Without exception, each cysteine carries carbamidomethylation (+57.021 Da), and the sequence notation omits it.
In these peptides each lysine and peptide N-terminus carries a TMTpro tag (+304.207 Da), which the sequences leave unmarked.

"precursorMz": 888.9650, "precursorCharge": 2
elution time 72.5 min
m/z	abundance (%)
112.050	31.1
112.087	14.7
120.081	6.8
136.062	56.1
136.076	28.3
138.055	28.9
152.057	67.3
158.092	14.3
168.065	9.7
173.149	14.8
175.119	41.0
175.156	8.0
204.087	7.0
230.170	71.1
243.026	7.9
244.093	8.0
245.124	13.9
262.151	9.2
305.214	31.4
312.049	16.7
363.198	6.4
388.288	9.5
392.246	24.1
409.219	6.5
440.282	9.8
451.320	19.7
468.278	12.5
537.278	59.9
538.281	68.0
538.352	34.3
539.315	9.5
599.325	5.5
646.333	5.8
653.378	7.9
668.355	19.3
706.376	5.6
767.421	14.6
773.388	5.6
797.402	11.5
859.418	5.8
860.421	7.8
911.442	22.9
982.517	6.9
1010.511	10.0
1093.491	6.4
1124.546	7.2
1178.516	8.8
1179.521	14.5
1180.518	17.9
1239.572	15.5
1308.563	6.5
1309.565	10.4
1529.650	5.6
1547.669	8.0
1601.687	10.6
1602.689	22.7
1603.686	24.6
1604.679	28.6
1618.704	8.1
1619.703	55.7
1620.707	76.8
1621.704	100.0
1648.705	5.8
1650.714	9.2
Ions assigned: 451.320: y1, 538.352: y2, 653.378: y3, 767.421: y4, 392.246: b1, 539.315: b2, 668.355: b3, 797.402: b4, 911.442: b5, 1010.511: b6, 1124.546: b7, 1239.572: b8, 982.517: a6, 120.081: Imm-F, 305.214: cleaved tag
Best match: SFEENVNDSK
How sure: secure, 99%
Lower-ranked matches: none close
Calculated monoisotopic mass: 1775.9187 Da | Matched intensity: 18% | Bond coverage: 9 of 9 | Protein match: Zinc finger FYVE domain-containing protein 16 (ZFYVE16, Q7Z3T8) | Residues: 549-558 | Species: Homo sapiens | Order not shown by the fragments: none

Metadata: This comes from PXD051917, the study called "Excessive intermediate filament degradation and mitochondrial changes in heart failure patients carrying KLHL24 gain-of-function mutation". Organism of origin: Homo sapiens. The proteins had been digested by trypsin. Data were collected with HCD fragmentation on Orbitrap Exploris 480.